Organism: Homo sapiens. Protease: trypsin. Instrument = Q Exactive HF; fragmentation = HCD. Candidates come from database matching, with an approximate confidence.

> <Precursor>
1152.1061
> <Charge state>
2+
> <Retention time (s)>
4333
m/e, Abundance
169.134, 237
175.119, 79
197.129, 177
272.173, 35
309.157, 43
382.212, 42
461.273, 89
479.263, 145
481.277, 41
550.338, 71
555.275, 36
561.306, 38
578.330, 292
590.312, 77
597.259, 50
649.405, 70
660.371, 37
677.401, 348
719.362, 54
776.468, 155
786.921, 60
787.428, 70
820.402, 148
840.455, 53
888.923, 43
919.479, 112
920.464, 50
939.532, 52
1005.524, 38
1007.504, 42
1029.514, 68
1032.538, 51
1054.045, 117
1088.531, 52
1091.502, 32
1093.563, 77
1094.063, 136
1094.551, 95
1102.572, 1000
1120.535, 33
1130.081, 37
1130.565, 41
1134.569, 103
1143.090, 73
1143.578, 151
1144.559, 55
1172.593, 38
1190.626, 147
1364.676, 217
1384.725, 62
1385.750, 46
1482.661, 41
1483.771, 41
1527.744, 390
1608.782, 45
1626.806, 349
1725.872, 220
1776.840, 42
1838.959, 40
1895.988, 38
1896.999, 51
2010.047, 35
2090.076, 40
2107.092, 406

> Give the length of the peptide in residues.
It contains 21 residues.

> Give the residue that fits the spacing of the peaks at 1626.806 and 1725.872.
Spacing 99.066 -> valine (V), residue mass 99.068.

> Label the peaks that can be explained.
y20 2+: 1102.572
y19: 2107.092
y13: 1527.744
y14: 1626.806
b7: 677.401
b6: 578.330
a2: 169.134
y15: 1725.872
y12: 1364.676
b2: 197.129
b8: 776.468
prec-NH3 2+: 1143.578
y7: 820.402
y11: 1190.626
int PPNGL: 479.263
y20-NH3 2+: 1094.063
y19 2+: 1054.045
y8: 919.479
y4: 461.273
y20-H2O 2+: 1093.563
y5: 590.312
prec-H2O 2+: 1143.090
a6: 550.338
a7: 649.405
b13: 1384.725
y6: 719.362
b9: 939.532
y17 isotope: 1896.999
y14-H2O: 1608.782
int PPN: 309.157
int PNGL: 382.212
int PNGLV: 481.277
y16: 1838.959
y19-NH3: 2090.076
b6-NH3: 561.306
y18 2+: 1005.524
y17: 1895.988
b7-NH3: 660.371
y18: 2010.047

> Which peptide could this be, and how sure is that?
VPPNGLVVYC(pam)GTIVTEEGKEK
Assignment confidence: 0.90

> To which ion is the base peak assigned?
Peak m/z 1102.572 -> y20 2+: the last 20 residues (PPNGLVVYCGTIVTEEGKEK), charge 2+.

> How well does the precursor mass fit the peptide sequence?
That is an error of +4.2 ppm, since the calculated m/z is 1152.1012.

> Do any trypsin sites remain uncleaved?
It contains 1, located after K19.

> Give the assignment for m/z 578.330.
At m/z 578.330 the ion is b6, which denotes the first 6 residues (VPPNGL), charge 1+.